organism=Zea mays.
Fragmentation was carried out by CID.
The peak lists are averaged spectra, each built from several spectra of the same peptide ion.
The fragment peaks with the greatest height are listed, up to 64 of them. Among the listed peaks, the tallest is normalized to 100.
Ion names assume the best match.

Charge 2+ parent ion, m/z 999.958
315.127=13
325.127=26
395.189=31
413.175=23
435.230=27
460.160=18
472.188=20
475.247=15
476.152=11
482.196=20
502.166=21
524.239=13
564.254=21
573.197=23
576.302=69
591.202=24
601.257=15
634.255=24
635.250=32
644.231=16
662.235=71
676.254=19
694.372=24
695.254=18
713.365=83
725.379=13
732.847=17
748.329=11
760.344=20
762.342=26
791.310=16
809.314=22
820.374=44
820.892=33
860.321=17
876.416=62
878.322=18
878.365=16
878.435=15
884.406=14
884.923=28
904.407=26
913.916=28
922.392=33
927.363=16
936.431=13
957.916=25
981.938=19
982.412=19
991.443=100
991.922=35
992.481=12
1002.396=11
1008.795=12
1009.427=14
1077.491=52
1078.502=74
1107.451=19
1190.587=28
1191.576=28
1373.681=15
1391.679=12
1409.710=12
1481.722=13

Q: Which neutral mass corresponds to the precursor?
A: 1997.901 Da, the result of (m/z minus 1.00728) times 2.

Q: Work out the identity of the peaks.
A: 475.247 y(5), 576.302 y(6), 713.365 y(7), 876.416 y(8), 1077.491 y(10), 1190.587 y(11), 820.374 y(15)^2+, 884.406 y(17)^2+, 591.202 b(7), 662.235 b(8), 809.314 b(9), 922.392 b(10), 1009.427 b(11), 502.166 b(6)-18, 573.197 b(7)-18, 644.231 b(8)-18, 791.310 b(9)-18, 634.255 a(8), 991.443 precursor-17^2+, 884.923 y(17)^2+ iso1, 1191.576 y(11) iso1

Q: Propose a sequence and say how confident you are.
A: SSGGAC[+57.0215]AAFLSNYHTSAAAR
Certainty: 99%
Alternatives: none